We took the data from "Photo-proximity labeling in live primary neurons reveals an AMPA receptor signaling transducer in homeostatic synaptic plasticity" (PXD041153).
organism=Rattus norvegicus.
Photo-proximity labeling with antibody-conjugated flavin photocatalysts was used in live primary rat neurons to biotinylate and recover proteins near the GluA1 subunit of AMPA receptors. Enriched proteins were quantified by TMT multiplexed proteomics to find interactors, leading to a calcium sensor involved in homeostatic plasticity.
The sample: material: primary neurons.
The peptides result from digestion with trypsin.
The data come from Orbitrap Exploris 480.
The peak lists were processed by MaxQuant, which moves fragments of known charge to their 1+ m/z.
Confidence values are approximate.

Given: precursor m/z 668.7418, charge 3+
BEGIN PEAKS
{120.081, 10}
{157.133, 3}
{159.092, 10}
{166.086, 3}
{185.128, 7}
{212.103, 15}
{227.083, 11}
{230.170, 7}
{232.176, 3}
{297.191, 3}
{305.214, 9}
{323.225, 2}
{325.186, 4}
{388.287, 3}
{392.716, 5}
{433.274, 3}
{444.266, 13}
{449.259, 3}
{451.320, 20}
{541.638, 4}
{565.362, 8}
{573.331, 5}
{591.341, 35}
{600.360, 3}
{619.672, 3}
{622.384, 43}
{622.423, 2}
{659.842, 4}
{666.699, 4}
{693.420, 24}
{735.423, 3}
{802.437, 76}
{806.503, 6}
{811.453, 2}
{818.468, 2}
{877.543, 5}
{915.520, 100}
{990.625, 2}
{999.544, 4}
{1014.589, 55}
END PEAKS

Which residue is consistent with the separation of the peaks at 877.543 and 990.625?
Gap 113.082: leucine or isoleucine (L/I), residue mass 113.084.

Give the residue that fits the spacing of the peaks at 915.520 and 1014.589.
Here the gap is 99.069, a match for valine (V) with its residue mass of 99.068.

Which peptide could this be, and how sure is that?
(tmtpro)-QASPNIVIALAGNK(tmtpro) (secure)

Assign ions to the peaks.
157.133 int(IA-CO) | 185.128 int(IA) | 212.103 int(PN) | 305.214 intact tag | 325.186 int(PNI) | 433.274 b(1) | 451.320 y(1) | 565.362 y(2) | 573.331 b(3)-H2O | 591.341 b(3) | 622.384 y(3) | 693.420 y(4) | 802.437 b(5) | 806.503 y(5) | 877.543 y(6) | 915.520 b(6) | 990.625 y(7) | 1014.589 b(7)

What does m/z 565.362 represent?
Assignment for m/z 565.362: y(2), i.e. the last 2 residues (NK), charge 1+.

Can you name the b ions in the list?
b1, b3, b5, b6 and b7.

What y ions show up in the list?
y1, y2, y3, y4, y5, y6 and y7.

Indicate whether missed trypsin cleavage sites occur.
No site was missed.